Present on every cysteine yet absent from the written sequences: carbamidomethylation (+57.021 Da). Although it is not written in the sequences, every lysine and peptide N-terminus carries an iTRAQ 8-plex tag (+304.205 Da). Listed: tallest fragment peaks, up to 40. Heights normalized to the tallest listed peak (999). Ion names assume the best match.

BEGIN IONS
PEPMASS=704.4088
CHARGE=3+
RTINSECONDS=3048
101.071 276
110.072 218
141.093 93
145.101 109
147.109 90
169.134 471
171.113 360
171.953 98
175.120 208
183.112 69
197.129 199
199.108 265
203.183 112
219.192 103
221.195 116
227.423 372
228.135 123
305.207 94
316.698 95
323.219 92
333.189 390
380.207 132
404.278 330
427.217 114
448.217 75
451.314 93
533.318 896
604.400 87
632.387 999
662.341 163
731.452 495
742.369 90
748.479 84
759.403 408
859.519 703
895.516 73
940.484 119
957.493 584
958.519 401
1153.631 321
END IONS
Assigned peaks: y1 +R (175.120), y3 +SA (333.189), y4 +D (448.217), y6 +TL (662.341), y7 +P (759.403), y7^2 (380.207), y9 +PT (957.493), y11 +PV (1153.631), b1 +V (404.278), b2 +E (533.318), b3 +V (632.387), b4 +V (731.452), b5 +Q (859.519), y7-NH3 (742.369), y9-NH3 (940.484), a3 (604.400), VP-CO internal (169.134), PT-CO internal (171.113), VP internal (197.129), PT internal (199.108), VQ internal (228.135), PTLD internal (427.217), immonium Q (101.071)
Putative peptide: VEVVQVPVPTPTLDSAR
Match probability: 90%
Also possible: -
Monoisotopic mass: 2110.1941 Da; Mass error: +5.0 ppm; Matched intensity: 77%; Backbone bonds with an ion: 12 of 16; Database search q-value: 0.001; Measured neutral mass: 2110.205 Da; Order not fixed by the main ion series: P7-V8, P9-T10, T12-L13, S15-A16

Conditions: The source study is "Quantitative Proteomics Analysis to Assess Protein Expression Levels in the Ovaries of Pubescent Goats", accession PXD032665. Sample origin: Capra hircus. The sample: strain: Anhui white goat; material: ovary; itraq mix: prepubertal and pubertal ovaries. Proteins were proteolysed with trypsin. For these measurements the instrument was Q Exactive HF.